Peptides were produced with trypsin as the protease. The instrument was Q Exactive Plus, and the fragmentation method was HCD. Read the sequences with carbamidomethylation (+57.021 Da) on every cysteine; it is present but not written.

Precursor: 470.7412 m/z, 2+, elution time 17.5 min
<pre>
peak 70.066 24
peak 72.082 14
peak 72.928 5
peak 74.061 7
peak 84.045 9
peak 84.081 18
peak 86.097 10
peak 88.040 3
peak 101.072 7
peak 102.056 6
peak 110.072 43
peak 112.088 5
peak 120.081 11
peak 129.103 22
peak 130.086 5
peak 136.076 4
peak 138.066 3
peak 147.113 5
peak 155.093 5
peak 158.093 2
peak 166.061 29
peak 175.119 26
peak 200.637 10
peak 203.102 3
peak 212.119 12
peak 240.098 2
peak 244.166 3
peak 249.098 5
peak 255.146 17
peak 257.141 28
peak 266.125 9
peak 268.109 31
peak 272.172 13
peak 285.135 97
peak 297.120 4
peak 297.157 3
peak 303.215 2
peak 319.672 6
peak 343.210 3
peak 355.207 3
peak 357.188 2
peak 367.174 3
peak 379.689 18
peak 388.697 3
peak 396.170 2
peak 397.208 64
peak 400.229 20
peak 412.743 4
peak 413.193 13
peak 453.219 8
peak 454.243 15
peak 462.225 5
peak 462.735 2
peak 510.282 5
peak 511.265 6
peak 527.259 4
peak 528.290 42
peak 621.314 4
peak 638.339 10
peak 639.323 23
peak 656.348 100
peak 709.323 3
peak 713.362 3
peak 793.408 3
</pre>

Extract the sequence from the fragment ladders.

Precursor at m/z 470.7412 and 2+, hence neutral mass 939.468 Da.

With water plus a proton (19.018) as the starting point, the y ladder from the C-terminus reads:
y1 175.119: +156.101 = R
y2 272.172: +97.053 = P
y3 343.210: +71.038 = A
y4 400.229: +57.019 = G
y5 528.290: +128.061 = Q
y6 656.348: +128.058 = Q
y7 793.408: +137.060 = H
From the last y ion to the intact peptide (MH+): 147.07 = F

b series, read from the N-terminus, starting from a proton (1.007):
b2 285.135: +284.128 = possibly F + H
b3 413.193: +128.058 = Q

The peptide in the match is FHQQGAPR, at 939.467 Da by calculation.

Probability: 99%
Peak labels:
175.119 → y(1)
272.172 → y(2)
343.210 → y(3)
400.229 → y(4)
528.290 → y(5)
656.348 → y(6)
793.408 → y(7)
397.208 → y(7) 2+
285.135 → b(2)
413.193 → b(3)
158.093 → y(1)-NH3
255.146 → y(2)-NH3
511.265 → y(5)-NH3
639.323 → y(6)-NH3
388.697 → y(7)-NH3 2+
396.170 → b(3)-NH3
257.141 → a(2)
462.225 → prec-NH3 2+
266.125 → internal-HQ
70.066 → immonium P
84.045 → immonium Q-NH3
101.072 → immonium Q
110.072 → immonium H
112.088 → immonium R-NH3
120.081 → immonium F